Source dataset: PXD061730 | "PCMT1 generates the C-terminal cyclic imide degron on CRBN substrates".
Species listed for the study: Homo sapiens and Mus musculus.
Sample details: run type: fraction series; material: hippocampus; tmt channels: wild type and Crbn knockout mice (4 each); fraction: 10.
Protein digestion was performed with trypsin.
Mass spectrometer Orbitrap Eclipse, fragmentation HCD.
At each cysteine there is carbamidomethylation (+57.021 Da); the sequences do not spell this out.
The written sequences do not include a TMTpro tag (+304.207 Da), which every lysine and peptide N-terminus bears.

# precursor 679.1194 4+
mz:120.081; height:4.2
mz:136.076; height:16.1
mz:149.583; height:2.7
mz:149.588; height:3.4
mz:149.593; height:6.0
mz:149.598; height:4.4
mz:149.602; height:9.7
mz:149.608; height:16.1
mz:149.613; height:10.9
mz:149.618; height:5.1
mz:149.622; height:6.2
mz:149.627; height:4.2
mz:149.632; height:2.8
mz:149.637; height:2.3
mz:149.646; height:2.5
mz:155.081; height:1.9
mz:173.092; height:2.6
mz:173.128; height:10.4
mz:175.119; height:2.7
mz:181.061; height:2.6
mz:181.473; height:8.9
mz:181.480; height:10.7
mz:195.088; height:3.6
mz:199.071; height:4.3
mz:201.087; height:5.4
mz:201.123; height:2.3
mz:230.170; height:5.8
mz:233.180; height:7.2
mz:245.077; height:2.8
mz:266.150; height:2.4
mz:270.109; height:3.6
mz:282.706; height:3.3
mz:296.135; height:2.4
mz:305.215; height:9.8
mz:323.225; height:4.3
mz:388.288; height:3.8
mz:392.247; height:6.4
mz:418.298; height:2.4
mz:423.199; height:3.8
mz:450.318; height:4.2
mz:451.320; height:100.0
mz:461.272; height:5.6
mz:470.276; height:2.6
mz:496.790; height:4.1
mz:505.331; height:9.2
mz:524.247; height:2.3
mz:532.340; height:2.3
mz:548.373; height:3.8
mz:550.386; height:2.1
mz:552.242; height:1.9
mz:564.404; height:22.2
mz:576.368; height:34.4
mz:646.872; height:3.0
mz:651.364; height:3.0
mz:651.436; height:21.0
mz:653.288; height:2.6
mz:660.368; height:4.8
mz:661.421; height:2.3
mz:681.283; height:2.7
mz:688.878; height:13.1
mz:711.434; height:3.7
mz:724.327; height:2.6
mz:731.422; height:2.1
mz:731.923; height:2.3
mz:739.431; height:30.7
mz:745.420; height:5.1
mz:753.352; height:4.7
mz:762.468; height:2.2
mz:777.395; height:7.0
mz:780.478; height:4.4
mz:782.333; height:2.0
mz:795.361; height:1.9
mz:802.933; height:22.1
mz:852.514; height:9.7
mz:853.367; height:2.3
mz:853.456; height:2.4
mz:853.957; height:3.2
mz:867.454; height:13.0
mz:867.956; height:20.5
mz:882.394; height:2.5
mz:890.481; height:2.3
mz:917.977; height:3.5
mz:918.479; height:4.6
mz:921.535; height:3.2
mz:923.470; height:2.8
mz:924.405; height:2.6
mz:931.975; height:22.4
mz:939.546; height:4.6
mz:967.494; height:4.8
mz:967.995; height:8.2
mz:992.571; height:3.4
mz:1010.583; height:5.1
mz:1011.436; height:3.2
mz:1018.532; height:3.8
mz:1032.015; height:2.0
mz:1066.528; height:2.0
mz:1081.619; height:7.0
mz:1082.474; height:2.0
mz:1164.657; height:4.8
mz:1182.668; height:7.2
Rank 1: SLAYLSAATHGLDEEAESLK
Probability: 99%
PTMs: only the fixed ones
Mass error: +0.7 ppm
Share of listed intensity explained: 68%
Bonds covered: 19 of 19
Taxon: Mus musculus
Observed mass: 2712.448 Da
Assigned peaks: {"imm Y": 136.076, "int. AT-H2O": 155.081, "int. AT": 173.092, "int. LS-CO": 173.128, "int. HG": 195.088, "int. EA": 201.087, "int. LS": 201.123, "int. DE": 245.077, "y2++": 282.706, "int. THG": 296.135, "cleaved tag": 305.215, "b1+": 392.247, "int. HGLD": 423.199, "y1+": 451.320, "int. LAYL": 461.272, "b2+": 505.331, "a3+": 548.373, "y2+": 564.404, "b3+": 576.368, "b10-H2O++": 651.364, "y3+": 651.436, "b10++": 660.368, "b11++": 688.878, "a4+": 711.434, "b4+": 739.431, "b12++": 745.420, "y4-H2O+": 762.468, "y4+": 780.478, "b13++": 802.933, "b5+": 852.514, "b14++": 867.454, "b14++ isotope": 867.956, "b6-H2O+": 921.535, "b15++": 931.975, "b6+": 939.546, "b16++": 967.494, "b16++ isotope": 967.995, "b7-H2O+": 992.571, "b7+": 1010.583, "b17++": 1032.015, "b18-H2O++": 1066.528, "b8+": 1081.619, "b9-H2O+": 1164.657, "b9+": 1182.668}